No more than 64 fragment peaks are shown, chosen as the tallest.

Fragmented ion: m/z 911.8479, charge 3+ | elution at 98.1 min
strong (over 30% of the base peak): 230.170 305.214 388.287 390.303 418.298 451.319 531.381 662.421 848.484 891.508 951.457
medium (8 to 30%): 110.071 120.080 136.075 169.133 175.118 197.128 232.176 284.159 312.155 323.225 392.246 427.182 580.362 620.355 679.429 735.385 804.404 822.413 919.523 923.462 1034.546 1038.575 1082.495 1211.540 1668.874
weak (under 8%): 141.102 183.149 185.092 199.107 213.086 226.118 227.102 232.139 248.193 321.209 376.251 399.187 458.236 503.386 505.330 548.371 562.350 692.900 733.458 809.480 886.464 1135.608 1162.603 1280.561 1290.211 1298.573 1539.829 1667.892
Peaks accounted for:
451.319 → y1
580.362 → y2
679.429 → y3
891.508 → y5
1038.575 → y6
418.298 → b1
531.381 → b2
662.421 → b3
733.458 → b4
848.484 → b5
919.523 → b6
1034.546 → b7
1162.603 → b9
562.350 → y2-18
390.303 → a1
503.386 → a2
185.092 → internal PD-28
213.086 → internal PD
312.155 → internal PDV
120.080 → immonium F
305.214 → cleaved tag
Peptide: (+304.21)-ILMADADGATK(+304.21)FPDVEK(+304.21) - 99%
PTMs: a TMTpro tag on the N-terminus, a TMTpro tag on K11 and a TMTpro tag on K17
Formula: C104[13C]21H204N22[15N]6O36S
Calculated mass: 2732.5240 Da
Precursor error: -0.8 ppm
Bonds covered: 13 of 16
From protein: Dolichyl-phosphate beta-glucosyltransferase (Alg5, Q9DB25)
Position in protein: 159-175
Organism: Mus musculus
Observed mass: 2732.522 Da
Order taken from the database: G8-A9, T10-K11, P13-D14

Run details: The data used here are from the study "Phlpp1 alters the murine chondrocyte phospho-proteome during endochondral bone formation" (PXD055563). Organism(s): Mus musculus. Conditions of this sample: material: chondrocytes; extract: total protein (unenriched); fraction: 10. Proteins were cut into peptides with trypsin. Instrument for these spectra: Orbitrap Fusion Lumos.